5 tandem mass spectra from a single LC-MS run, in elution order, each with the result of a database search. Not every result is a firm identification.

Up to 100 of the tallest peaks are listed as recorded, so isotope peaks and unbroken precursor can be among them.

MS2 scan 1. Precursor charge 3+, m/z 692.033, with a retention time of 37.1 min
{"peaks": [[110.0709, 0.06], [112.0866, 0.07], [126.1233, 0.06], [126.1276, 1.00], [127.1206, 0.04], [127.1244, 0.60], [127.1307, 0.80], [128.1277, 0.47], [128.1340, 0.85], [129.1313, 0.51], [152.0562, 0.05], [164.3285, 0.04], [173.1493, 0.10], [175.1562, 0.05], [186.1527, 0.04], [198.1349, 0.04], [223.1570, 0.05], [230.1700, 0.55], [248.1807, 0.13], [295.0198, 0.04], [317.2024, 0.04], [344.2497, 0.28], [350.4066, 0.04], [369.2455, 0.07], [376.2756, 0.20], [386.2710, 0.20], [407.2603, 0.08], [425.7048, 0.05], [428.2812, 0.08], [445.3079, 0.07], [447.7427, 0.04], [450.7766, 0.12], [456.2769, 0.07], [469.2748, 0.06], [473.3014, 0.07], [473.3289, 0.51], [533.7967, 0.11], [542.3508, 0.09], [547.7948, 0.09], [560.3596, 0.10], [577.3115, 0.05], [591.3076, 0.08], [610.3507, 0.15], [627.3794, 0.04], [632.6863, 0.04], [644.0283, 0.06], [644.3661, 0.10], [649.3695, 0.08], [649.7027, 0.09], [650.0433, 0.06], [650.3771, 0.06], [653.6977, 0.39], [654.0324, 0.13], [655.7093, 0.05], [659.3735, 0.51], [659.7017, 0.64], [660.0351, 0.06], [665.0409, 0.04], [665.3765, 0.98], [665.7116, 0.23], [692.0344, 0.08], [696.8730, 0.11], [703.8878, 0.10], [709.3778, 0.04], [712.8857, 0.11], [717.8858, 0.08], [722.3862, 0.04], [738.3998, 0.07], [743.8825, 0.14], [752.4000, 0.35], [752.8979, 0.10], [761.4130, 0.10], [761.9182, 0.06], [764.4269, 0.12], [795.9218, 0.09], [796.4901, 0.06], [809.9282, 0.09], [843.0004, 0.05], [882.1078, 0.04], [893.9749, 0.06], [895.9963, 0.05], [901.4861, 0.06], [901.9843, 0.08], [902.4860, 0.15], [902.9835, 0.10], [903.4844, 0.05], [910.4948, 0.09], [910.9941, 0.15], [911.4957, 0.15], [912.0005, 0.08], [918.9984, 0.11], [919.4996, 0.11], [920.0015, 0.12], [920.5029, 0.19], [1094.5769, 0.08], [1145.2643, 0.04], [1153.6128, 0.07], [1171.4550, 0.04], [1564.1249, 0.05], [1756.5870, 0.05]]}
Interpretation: (tmt)-RSPGPGPS(ph)Q(deam)SPRSPK(tmt)
Estimated confidence: uncertain
Could also be: (tmt)-RSPGPGPS(ph)QSPRSPK(tmt) via the M+1 peak (outside chance)
Either deamidation, or the instrument picked a heavier isotope.
Source protein: Calmodulin-regulated spectrin-associated protein 3 (CAMSAP3, Q9P1Y5) | Species: Homo sapiens
Peak assignments (top candidate): 126.1276: reporter ion | 128.1340: reporter ion | 127.1307: reporter ion | 127.1244: reporter ion | 230.1700: tag ion | 473.3289: y2 | 129.1313: reporter ion | 659.3735: p-98(3+) | 128.1277: reporter ion | 752.4000: b13-98(2+) | 376.2756: y1 | 386.2710: b1 | 610.3507: b4-17 | 764.4269: b6-17 | 450.7766: y6(2+) | 560.3596: y3 | 752.8979: b13-98(2+) isotope | 703.8878: y12-98(2+) | 542.3508: y3-18 | 795.9218: y14-98(2+) | 407.2603: y5(2+) | 692.0344: p(3+) | 445.3079: a2 | 456.2769: b2-17 | 112.0866: imm. R-17 | 473.3014: b2 | 796.4901: y5-17 | 126.1233: reporter ion | 127.1206: reporter ion | 627.3794: b4

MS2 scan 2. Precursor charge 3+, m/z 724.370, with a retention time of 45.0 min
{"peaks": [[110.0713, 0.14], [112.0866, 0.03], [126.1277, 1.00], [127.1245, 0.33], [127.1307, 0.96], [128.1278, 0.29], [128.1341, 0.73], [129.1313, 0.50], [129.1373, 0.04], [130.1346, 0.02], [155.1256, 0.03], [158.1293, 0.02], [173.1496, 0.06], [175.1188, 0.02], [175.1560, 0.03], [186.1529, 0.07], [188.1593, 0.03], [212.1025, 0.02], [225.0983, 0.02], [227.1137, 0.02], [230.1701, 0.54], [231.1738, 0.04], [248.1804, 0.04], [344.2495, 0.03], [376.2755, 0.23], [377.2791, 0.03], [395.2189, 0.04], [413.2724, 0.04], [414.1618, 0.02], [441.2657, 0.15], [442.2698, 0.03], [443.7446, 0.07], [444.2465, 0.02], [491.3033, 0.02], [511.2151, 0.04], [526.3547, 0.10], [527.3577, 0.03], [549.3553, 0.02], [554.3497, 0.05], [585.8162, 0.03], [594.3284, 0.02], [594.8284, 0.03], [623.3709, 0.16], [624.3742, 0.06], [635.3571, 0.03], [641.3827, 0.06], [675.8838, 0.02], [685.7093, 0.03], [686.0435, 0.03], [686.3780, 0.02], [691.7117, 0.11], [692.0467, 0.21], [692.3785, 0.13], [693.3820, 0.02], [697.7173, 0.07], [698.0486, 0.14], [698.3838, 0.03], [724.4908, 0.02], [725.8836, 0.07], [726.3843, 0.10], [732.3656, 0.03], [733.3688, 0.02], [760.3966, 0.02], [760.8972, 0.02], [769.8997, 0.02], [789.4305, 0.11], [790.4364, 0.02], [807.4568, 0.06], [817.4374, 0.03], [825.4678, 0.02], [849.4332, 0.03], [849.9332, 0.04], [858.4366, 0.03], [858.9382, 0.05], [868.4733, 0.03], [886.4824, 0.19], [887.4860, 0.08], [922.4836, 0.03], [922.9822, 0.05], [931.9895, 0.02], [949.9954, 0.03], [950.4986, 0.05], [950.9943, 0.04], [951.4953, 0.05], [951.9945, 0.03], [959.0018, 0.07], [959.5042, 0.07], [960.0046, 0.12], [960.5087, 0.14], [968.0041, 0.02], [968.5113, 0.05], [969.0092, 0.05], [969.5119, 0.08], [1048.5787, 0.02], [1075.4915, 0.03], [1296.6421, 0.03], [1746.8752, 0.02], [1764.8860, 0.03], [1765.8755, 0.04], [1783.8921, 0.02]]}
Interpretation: (tmt)-PNISPS(ph)HSRPPGGSDK(tmt)
Estimated confidence: favoured
Could also be: (tmt)-PNISPSHS(ph)RPPGGSDK(tmt) (outside chance); (tmt)-PNIS(ph)PSHSRPPGGSDK(tmt) (outside chance)
The peaks do not settle the modification site.
Source protein: Mediator of RNA polymerase II transcription subunit 1 (MED1, Q15648) | Species: Homo sapiens
Peak assignments (top candidate): 126.1277: reporter ion | 127.1307: reporter ion | 128.1341: reporter ion | 230.1701: tag ion | 129.1313: reporter ion | 127.1245: reporter ion | 128.1278: reporter ion | 376.2755: y1 | 692.0467: p-98(3+) isotope | 886.4824: y7 | 623.3709: b4-18 | 441.2657: b2 | 110.0713: imm. H | 692.3785: p-98(3+) 2nd isotope | 789.4305: y6 | 691.7117: p-98(3+) | 526.3547: a3 | 887.4860: y7 isotope | 443.7446: y7(2+) | 641.3827: b4 | 624.3742: b4-18 isotope | 807.4568: b6-98 | 554.3497: b3 | 849.9332: b15-98(2+) isotope | 231.1738: tag ion isotope | 413.2724: a2 | 511.2151: internal PPGGSD | 129.1373: reporter ion | 395.2189: y6(2+) | 594.8284: b9-98(2+) isotope | 527.3577: a3 isotope | 868.4733: y7-18 | 377.2791: y1 isotope | 112.0866: imm. R-17 | 849.4332: b15-98(2+) | 442.2698: b2 isotope | 635.3571: y4 | 594.3284: b9-98(2+) | 790.4364: y6 isotope | 130.1346: reporter ion | 212.1025: internal PGG | 760.3966: y13-98(2+) | 444.2465: y7(2+) isotope | 760.8972: y13-98(2+) isotope | 491.3033: y2 | 414.1618: internal PGGSD

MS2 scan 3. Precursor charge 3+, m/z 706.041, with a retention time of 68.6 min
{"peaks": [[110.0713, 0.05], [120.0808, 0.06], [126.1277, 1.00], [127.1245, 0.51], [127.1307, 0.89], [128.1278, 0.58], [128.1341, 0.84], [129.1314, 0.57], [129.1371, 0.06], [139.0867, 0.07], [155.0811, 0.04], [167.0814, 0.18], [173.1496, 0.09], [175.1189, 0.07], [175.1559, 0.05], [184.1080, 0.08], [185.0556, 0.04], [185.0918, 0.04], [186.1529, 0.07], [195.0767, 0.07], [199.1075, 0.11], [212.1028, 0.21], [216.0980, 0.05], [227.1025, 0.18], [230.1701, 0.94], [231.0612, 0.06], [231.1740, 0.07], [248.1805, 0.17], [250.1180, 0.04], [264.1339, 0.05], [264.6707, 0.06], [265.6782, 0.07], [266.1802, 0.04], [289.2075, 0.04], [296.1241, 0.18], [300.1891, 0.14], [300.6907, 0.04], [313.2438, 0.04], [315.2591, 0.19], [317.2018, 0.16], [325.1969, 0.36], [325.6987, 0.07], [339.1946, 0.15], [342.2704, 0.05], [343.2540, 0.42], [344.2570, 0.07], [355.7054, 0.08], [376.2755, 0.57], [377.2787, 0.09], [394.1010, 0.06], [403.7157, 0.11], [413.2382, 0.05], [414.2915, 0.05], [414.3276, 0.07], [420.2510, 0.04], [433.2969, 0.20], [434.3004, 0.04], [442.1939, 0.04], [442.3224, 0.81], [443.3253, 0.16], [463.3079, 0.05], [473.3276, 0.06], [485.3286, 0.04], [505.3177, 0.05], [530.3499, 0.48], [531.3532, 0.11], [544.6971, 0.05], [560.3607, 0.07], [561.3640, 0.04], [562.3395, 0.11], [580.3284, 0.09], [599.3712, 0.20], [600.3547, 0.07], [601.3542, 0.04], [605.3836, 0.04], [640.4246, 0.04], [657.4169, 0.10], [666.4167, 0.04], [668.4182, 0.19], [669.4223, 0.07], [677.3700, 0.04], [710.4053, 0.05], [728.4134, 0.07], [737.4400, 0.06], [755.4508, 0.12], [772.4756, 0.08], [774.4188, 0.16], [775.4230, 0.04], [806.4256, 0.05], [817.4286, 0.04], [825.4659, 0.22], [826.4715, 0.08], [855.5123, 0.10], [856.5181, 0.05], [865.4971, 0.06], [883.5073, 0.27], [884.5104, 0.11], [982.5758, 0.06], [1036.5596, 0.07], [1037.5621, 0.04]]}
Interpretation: (tmt)-IVPQSQVPNPES(ph)PGK(tmt) via the M+1 peak
Estimated confidence: uncertain
Could also be: (tmt)-IVPQ(deam)S(ph)QVPNPESPGK(tmt) (outside chance)
Source protein: YEATS domain-containing protein 2 (YEATS2, Q9ULM3) | Species: Homo sapiens
Peak assignments (top candidate): 126.1277: reporter ion | 230.1701: tag ion | 127.1307: reporter ion | 128.1341: reporter ion | 442.3224: b2 | 128.1278: reporter ion | 129.1314: reporter ion | 376.2755: y1 | 127.1245: reporter ion | 530.3499: y3 | 343.2540: b1 | 825.4659: y6-98 | 599.3712: y4-98 | 433.2969: y2 | 315.2591: a1 | 443.3253: b2 isotope | 300.1891: y4-98(2+) | 531.3532: y3 isotope | 377.2787: y1 isotope | 826.4715: y6-98 isotope | 1036.5596: y8-98 | 265.6782: y3(2+) | 414.3276: a2 | 728.4134: y5-98 | 344.2570: b1 isotope | 231.1740: tag ion isotope | 737.4400: b5-17 | 394.1010: internal PES(ph) | 129.1371: reporter ion | 865.4971: b6-17 | 413.2382: y6-98(2+) | 300.6907: y4-98(2+) isotope | 1037.5621: y8-98 isotope | 434.3004: y2 isotope | 266.1802: y3(2+) isotope

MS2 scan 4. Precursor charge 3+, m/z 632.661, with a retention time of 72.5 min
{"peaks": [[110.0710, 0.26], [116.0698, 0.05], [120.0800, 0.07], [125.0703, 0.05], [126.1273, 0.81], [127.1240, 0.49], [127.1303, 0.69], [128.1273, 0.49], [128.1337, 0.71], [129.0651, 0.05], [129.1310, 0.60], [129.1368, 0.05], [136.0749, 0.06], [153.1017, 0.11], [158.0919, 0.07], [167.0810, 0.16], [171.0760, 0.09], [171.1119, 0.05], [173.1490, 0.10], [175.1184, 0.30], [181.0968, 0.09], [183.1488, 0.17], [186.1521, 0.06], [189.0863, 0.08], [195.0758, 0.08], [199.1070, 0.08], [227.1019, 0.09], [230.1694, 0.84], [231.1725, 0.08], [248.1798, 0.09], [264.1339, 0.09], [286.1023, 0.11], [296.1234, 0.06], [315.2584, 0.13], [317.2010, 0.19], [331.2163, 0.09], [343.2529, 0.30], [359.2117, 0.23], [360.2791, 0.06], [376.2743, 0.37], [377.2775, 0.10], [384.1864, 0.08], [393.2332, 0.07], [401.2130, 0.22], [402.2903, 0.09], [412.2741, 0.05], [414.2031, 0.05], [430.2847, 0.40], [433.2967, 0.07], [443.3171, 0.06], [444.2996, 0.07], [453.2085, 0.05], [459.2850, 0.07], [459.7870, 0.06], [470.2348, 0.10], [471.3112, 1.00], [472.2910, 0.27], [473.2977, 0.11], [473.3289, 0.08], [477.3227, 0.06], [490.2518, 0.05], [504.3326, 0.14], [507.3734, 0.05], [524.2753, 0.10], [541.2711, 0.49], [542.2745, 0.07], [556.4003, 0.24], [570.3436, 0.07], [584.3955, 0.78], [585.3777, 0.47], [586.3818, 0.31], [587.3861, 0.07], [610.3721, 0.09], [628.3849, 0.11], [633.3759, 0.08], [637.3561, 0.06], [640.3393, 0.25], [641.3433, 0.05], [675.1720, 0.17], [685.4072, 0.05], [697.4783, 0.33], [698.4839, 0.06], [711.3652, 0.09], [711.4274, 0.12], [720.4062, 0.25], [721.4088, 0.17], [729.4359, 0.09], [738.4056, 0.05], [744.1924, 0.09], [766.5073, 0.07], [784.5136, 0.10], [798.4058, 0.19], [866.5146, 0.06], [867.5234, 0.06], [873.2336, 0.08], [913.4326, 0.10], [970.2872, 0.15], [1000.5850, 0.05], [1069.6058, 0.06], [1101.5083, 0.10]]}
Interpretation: (tmt)-IQIISTDS(ph)AVASPQ(deam)R
Estimated confidence: favoured
Peak assignments: 471.3112: b2 | 230.1694: tag ion | 126.1273: reporter ion | 584.3955: b3 | 128.1337: reporter ion | 127.1303: reporter ion | 129.1310: reporter ion | 128.1273: reporter ion | 127.1240: reporter ion | 541.2711: y5-18 | 697.4783: b4 | 343.2529: b1 | 175.1184: y1 | 640.3393: y6-18 | 556.4003: a3 | 401.2130: y3 | 798.4058: y8-98 | 315.2584: a1 | 913.4326: y9-98 | 470.2348: y4-18 | 784.5136: b5 | 1101.5083: y11-98 | 231.1725: tag ion isotope | 384.1864: y3-17 | 158.0919: y1-17 | 766.5073: b5-18 | 542.2745: y5-18 isotope | 443.3171: a2 | 1069.6058: b8-98 | 698.4839: b4 isotope | 1000.5850: b7 | 129.1368: reporter ion | 641.3433: y6-18 isotope

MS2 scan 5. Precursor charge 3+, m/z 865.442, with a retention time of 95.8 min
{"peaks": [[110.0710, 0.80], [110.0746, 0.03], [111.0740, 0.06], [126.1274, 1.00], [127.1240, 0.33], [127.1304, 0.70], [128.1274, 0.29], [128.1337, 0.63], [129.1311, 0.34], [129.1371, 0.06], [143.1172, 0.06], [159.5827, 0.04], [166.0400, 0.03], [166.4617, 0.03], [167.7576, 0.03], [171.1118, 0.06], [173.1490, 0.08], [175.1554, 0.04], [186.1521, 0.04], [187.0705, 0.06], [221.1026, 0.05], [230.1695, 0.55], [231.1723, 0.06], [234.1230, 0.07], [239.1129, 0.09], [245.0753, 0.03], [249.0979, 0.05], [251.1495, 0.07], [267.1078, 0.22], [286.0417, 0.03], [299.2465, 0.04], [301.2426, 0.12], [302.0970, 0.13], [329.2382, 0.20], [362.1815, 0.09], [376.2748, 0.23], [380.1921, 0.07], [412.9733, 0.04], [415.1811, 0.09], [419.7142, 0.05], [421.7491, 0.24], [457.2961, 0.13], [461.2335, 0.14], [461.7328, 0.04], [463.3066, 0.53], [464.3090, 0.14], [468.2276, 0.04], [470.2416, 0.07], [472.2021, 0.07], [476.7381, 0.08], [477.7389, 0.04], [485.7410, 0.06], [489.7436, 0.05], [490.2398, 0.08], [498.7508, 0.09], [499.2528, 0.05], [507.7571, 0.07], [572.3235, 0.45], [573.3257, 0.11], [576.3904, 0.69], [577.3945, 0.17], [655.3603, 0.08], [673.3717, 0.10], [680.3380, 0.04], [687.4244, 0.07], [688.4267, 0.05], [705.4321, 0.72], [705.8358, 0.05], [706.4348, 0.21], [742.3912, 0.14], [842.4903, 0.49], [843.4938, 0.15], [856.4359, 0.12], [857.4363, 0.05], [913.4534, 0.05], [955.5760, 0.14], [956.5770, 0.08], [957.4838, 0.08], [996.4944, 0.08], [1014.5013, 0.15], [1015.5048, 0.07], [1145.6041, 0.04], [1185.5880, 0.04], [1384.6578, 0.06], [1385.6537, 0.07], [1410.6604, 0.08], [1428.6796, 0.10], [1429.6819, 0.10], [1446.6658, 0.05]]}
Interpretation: (tmt)-VQDTS(ph)NTGLGEDIIHQLSK(tmt) via the M+1 peak
Estimated confidence: favoured
Could also be: (tmt)-VQDTSNT(ph)GLGEDIIHQLSK(tmt) via the M+1 peak (outside chance)
The peaks do not settle the modification site.
Source protein: WD repeat-containing protein 75 (WDR75, Q8IWA0) | Species: Homo sapiens
Peak assignments (top candidate): 126.1274: reporter ion | 110.0710: imm. H | 127.1304: reporter ion | 576.3904: y3 | 128.1337: reporter ion | 230.1695: tag ion | 463.3066: y2 | 572.3235: b3 | 129.1311: reporter ion | 127.1240: reporter ion | 128.1274: reporter ion | 376.2748: y1 | 329.2382: b1 | 577.3945: y3 isotope | 1014.5013: b8-98 | 464.3090: y2 isotope | 742.3912: b5-98 | 302.0970: internal GED | 457.2961: b2 | 856.4359: b6-98 | 301.2426: a1 | 573.3257: b3 isotope | 673.3717: b4 | 1429.6819: b12-98 isotope | 1428.6796: b12-98 | 415.1811: internal LGED | 957.4838: b7-98 | 655.3603: b4-18 | 1015.5048: b8-98 isotope | 251.1495: internal IH | 687.4244: y4-17 | 129.1371: reporter ion | 143.1172: internal GL-28 | 231.1723: tag ion isotope | 187.0705: internal GE | 171.1118: internal GL | 111.0740: imm. H isotope | 857.4363: b6-98 isotope | 688.4267: y4-17 isotope | 245.0753: internal ED

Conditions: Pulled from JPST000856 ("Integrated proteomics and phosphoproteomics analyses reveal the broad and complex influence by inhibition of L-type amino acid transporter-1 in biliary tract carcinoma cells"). The specimen is from Homo sapiens. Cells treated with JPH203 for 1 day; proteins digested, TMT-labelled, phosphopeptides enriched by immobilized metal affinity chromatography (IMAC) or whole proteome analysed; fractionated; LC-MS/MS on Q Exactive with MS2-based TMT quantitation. The sample: strain: HuCCT1; material: biliary tract cancer cells; extract: IMAC phosphopeptide enrichment. The enzyme used for digestion was trypsin. The instrument was Q Exactive.